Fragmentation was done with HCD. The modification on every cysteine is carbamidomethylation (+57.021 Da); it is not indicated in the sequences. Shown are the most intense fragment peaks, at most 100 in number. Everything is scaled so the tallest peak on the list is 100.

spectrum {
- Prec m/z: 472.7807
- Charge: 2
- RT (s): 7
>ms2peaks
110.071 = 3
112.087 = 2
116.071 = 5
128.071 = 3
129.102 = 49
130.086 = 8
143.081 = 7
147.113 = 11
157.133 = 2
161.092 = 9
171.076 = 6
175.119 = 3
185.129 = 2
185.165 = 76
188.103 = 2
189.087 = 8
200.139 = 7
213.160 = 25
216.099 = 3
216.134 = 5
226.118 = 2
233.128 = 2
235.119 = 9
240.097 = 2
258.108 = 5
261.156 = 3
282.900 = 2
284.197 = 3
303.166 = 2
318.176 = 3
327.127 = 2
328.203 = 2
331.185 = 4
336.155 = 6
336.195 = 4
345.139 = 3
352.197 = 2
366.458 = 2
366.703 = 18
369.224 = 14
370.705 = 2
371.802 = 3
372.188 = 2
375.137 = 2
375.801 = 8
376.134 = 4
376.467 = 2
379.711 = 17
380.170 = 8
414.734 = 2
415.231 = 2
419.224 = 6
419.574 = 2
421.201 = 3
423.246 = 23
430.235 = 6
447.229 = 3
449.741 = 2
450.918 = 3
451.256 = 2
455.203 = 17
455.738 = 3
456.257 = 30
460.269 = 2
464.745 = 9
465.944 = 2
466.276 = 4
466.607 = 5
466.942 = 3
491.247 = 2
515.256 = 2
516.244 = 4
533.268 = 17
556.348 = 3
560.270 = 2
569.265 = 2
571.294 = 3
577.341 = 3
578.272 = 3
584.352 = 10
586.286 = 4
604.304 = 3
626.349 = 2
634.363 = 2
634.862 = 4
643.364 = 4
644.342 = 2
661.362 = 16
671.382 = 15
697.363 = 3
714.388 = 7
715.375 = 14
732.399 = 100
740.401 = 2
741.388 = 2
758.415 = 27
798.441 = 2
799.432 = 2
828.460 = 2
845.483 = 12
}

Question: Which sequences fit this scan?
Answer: VIAKNTGNK
Match probability: 99%

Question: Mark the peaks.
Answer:
129.102 → y1-H2O
130.086 → y1-NH3
147.113 → y1
157.133 → int. IA-CO
185.129 → int. IA
185.165 → a2
188.103 → int. NT-CO
200.139 → int. AK
213.160 → b2
216.099 → int. NT
261.156 → y2
284.197 → b3
318.176 → y3
331.185 → y6^2+
366.703 → y7^2+
414.734 → y8-NH3^2+
415.231 → int. AKNT
419.224 → y4
423.246 → y8^2+
515.256 → y5-H2O
516.244 → y5-NH3
533.268 → y5
644.342 → y6-NH3
661.362 → y6
714.388 → y7-H2O
715.375 → y7-NH3
732.399 → y7
798.441 → b8
828.460 → y8-NH3
845.483 → y8

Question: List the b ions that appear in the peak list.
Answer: b2, b3 and b8.

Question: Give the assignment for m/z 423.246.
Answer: The identity of the m/z 423.246 peak is y8^2+: the last 8 residues (IAKNTGNK), charge 2+.

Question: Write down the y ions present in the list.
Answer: y1, y2, y3, y4, y5, y6, y7 and y8.